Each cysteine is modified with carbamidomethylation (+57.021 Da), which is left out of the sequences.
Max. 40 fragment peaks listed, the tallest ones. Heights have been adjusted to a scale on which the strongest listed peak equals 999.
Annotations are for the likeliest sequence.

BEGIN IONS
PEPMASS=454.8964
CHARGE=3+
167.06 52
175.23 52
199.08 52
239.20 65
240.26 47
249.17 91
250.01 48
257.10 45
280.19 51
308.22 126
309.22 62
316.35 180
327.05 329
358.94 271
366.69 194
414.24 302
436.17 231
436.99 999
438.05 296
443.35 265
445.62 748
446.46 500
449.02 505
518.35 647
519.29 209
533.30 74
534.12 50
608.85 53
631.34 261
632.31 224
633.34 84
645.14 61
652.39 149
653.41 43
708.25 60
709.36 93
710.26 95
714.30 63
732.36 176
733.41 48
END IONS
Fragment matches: nothing assigned
Proposed peptide: unidentified

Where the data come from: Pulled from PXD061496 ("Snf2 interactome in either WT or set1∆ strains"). Source organism: Saccharomyces cerevisiae. Recorded for this sample: material: Snf2-GFP affinity purification; extract: GFP nanobody pull-down, in-gel trypsin digest. enzyme=trypsin. Source instrument: Orbitrap Fusion. MS2 resolution: low (0.5 m/z tolerance).